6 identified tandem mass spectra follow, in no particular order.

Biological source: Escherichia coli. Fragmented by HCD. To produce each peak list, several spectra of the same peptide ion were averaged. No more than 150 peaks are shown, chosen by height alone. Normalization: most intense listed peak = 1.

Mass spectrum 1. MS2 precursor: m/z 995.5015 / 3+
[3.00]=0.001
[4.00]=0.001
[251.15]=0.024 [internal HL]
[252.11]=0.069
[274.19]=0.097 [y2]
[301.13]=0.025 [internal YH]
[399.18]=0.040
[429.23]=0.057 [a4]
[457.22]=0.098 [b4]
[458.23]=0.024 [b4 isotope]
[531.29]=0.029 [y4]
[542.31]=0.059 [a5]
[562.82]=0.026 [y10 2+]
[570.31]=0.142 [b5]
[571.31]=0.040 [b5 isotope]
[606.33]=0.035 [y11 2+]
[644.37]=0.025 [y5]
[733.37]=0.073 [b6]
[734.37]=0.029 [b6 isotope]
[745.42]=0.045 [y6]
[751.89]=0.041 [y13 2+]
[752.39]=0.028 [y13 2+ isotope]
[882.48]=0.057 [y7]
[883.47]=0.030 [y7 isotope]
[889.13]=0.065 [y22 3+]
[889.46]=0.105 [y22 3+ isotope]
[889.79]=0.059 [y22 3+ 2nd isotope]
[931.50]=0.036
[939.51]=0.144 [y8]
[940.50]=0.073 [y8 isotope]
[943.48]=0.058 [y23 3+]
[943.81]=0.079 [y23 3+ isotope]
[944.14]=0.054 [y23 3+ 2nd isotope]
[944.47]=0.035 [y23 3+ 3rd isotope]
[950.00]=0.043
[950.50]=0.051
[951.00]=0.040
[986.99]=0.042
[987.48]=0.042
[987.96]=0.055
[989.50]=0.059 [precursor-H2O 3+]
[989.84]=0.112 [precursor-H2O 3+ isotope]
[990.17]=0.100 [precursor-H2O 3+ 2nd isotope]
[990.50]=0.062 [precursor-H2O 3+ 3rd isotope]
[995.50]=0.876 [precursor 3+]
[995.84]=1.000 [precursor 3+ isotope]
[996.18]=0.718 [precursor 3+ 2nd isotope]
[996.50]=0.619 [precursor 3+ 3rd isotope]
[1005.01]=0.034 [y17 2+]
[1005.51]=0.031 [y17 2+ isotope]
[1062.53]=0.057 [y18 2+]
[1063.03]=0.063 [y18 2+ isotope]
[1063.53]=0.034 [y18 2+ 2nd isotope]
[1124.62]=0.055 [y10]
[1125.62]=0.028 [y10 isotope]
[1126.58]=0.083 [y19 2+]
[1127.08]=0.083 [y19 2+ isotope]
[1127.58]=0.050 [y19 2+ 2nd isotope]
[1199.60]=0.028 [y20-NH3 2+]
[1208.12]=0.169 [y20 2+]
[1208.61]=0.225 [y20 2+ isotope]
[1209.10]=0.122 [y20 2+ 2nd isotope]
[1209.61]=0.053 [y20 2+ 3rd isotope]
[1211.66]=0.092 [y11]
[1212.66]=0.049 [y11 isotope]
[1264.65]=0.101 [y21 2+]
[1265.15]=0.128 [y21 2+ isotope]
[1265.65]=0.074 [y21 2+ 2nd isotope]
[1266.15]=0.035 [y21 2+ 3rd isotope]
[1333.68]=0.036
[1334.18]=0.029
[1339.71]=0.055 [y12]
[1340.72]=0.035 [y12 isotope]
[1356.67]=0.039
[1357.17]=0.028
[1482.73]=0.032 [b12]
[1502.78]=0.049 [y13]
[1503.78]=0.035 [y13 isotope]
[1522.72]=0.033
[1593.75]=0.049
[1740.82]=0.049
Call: GVYHLYKDETYLYQSGKGHTIQEVR
Estimated confidence: near certain, 99%
Theoretical neutral mass: 2983.4828 Da

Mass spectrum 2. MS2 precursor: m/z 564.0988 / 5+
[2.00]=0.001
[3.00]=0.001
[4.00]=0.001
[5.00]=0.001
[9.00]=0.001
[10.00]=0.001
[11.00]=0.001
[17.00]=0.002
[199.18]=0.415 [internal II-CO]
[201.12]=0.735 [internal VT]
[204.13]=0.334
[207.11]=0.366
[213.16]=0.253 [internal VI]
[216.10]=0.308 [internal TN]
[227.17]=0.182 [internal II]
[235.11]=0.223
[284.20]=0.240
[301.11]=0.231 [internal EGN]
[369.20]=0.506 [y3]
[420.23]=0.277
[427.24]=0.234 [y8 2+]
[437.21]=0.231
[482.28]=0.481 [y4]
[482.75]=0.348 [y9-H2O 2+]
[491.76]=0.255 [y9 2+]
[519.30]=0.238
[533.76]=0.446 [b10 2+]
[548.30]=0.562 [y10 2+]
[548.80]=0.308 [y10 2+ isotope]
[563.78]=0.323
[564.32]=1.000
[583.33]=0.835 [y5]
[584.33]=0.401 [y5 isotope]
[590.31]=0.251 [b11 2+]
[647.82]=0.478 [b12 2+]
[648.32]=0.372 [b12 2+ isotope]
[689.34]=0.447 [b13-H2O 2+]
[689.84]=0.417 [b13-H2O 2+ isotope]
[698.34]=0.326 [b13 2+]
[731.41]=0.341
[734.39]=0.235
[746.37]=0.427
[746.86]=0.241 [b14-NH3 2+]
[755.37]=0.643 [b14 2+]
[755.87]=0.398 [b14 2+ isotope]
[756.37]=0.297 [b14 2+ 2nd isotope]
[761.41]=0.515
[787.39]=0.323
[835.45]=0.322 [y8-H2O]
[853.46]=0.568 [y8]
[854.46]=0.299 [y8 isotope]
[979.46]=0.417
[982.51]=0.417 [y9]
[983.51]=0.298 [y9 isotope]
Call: GTLTHGRDVEIDTNVIIEGNVTLGHR
Estimated confidence: very likely, 90%
Theoretical neutral mass: 2815.4577 Da

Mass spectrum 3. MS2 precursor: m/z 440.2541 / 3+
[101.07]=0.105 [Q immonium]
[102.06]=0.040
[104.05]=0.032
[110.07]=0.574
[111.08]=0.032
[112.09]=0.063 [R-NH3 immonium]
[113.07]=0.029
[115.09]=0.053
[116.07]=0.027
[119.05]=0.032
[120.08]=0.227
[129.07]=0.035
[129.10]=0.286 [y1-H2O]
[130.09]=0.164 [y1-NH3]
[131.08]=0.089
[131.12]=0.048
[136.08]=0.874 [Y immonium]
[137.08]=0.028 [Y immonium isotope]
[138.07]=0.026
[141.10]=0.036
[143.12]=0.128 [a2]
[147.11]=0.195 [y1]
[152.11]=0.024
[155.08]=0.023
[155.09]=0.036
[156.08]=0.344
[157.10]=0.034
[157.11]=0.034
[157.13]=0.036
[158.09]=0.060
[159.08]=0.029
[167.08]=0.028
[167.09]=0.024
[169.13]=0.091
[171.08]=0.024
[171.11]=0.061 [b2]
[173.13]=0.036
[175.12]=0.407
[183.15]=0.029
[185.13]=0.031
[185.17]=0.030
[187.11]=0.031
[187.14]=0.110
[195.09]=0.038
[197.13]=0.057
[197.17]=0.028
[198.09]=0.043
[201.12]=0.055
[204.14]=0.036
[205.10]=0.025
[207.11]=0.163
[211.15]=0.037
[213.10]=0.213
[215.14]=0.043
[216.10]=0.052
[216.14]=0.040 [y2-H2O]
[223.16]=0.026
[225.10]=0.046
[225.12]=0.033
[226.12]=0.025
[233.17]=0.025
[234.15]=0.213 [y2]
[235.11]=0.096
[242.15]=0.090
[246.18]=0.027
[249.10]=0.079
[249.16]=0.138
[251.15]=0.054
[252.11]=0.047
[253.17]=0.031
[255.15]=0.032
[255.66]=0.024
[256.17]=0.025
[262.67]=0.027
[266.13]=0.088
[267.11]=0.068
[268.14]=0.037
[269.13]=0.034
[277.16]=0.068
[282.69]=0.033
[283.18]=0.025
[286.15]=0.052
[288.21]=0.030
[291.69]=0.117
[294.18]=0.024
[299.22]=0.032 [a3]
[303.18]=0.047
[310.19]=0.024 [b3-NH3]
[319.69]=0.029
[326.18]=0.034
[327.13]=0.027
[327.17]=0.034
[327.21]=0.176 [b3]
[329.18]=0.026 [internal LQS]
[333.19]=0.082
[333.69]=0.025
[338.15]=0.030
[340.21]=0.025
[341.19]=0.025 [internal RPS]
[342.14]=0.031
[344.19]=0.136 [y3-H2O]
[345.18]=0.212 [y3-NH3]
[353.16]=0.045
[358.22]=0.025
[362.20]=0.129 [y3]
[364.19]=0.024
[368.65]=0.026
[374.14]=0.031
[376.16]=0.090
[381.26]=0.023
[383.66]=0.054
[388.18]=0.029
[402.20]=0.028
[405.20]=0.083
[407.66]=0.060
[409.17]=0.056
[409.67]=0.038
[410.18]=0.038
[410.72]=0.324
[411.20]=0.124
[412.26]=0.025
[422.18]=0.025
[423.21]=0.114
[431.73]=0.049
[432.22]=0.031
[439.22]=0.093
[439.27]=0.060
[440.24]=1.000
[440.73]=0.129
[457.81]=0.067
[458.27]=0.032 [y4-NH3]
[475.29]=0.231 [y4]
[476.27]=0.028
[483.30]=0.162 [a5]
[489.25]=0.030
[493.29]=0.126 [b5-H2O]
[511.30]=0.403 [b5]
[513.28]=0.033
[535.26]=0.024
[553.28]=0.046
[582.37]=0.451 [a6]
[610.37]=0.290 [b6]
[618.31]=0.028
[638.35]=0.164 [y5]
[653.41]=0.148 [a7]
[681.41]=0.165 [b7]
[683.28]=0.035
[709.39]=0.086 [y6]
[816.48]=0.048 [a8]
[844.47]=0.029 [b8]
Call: GLRPSVAYLQSK
Estimated confidence: near certain, 99%
Theoretical neutral mass: 1317.7405 Da

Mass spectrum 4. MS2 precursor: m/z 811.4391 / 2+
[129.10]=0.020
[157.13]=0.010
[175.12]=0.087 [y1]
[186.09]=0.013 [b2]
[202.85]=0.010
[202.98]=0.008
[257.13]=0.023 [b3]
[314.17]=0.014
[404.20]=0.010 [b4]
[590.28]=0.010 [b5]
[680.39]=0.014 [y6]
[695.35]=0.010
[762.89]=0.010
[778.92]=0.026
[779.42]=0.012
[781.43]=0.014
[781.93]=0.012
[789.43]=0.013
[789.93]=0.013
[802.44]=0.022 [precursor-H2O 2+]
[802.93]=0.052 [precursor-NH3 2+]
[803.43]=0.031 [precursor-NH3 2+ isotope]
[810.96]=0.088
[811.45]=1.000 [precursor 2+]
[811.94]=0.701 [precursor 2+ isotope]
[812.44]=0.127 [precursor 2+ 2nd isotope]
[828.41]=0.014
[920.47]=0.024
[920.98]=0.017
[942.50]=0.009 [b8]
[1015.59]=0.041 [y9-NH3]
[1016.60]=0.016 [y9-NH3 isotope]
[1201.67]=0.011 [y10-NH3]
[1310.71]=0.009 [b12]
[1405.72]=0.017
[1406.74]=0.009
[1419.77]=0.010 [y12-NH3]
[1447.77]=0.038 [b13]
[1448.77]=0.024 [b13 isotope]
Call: GQAFWPVRGPTLHR
Estimated confidence: near certain, 99%
Theoretical neutral mass: 1620.8637 Da

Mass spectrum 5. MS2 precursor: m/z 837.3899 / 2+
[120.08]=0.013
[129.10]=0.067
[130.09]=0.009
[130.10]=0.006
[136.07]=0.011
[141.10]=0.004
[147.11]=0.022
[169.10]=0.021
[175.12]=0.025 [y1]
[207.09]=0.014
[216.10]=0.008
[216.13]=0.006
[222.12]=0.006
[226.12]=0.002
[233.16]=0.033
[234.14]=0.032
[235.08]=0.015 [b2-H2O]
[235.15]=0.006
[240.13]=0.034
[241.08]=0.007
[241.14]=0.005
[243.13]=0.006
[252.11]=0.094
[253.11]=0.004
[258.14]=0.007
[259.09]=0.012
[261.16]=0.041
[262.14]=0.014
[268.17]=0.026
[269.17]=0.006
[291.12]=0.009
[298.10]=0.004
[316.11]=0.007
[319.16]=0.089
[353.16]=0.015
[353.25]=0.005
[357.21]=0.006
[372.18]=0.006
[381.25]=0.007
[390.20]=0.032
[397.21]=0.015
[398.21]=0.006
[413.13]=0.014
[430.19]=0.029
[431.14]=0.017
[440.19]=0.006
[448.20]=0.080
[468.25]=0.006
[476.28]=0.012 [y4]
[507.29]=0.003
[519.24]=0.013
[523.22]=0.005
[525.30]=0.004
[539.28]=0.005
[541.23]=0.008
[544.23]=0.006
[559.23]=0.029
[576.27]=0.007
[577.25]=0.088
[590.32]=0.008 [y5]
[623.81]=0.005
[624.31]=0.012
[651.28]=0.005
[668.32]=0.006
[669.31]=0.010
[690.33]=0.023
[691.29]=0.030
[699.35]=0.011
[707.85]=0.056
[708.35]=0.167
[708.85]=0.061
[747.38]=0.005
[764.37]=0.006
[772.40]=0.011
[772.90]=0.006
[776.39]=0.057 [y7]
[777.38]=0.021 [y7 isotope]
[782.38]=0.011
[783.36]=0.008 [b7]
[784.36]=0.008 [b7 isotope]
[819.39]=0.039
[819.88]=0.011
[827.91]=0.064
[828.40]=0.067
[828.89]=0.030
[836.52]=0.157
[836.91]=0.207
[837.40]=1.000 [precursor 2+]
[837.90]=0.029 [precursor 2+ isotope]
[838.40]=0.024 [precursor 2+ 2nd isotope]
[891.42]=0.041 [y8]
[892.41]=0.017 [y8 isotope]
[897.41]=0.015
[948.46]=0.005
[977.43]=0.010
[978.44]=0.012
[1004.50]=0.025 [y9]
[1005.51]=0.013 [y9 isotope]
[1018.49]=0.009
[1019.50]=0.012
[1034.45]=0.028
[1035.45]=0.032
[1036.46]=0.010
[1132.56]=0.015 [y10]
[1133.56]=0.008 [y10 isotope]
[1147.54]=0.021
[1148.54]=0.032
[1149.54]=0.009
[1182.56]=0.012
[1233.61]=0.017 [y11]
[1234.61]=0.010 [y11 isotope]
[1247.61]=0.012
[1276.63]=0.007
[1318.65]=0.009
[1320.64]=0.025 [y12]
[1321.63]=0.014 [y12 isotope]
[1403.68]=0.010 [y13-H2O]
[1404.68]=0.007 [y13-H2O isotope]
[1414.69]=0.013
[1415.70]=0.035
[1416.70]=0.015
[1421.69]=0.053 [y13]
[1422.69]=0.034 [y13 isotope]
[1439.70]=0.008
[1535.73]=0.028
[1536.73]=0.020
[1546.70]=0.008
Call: HN[Deamidated]TSTQLN[Deamidated]GENSTLR
Estimated confidence: near certain, 99%
Theoretical neutral mass: 1672.7653 Da

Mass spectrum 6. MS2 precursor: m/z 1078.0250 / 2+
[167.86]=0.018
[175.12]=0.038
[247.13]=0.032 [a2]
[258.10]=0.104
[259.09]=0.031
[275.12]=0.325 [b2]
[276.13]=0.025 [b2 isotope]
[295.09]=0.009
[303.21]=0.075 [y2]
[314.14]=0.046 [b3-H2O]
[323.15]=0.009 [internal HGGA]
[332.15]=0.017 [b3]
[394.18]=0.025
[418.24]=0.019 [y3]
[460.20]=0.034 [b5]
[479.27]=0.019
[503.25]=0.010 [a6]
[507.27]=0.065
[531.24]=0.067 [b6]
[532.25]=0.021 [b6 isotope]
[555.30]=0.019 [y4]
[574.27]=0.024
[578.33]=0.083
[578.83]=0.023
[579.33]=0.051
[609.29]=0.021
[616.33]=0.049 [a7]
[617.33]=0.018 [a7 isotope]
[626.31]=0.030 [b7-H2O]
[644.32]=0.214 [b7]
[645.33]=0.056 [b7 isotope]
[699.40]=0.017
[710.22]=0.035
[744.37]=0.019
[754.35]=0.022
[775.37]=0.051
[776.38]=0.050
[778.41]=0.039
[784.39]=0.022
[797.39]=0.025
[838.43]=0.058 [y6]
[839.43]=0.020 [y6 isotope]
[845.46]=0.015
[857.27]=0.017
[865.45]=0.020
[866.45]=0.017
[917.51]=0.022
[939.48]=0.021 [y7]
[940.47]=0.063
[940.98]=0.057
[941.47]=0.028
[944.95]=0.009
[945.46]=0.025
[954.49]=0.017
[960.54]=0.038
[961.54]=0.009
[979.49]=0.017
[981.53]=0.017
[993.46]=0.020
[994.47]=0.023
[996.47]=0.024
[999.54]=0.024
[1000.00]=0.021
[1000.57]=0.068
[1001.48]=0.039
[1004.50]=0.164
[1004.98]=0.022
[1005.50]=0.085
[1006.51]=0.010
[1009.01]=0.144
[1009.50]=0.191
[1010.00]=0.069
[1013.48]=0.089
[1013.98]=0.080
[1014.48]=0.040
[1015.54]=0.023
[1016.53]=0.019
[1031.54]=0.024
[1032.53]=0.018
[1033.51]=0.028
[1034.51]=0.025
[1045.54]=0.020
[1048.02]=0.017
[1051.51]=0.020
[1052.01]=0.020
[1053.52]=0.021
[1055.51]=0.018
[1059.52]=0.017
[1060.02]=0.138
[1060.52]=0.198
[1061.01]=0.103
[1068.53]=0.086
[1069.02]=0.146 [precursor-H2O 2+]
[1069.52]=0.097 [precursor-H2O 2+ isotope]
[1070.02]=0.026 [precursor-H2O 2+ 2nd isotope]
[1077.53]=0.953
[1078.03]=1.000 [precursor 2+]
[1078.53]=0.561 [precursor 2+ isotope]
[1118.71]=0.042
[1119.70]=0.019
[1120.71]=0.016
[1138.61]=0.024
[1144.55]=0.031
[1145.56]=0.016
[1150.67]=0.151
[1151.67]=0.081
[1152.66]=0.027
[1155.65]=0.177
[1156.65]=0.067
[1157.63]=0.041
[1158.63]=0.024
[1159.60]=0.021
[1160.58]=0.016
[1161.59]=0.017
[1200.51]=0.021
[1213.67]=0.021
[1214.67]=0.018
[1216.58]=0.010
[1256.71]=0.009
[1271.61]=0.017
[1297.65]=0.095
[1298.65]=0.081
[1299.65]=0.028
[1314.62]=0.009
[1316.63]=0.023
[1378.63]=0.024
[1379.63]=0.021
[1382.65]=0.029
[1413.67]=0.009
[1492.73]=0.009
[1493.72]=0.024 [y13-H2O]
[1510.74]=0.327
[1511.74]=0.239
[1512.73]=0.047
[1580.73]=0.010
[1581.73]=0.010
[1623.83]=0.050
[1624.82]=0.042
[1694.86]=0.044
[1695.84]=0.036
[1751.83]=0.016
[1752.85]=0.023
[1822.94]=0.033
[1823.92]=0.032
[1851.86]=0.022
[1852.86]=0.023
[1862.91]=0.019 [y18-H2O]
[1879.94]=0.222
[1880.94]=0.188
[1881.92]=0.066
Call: HHGGAALPSSSVN[Deamidated]TPWHDRK
Estimated confidence: near certain, 99%
Theoretical neutral mass: 2154.0355 Da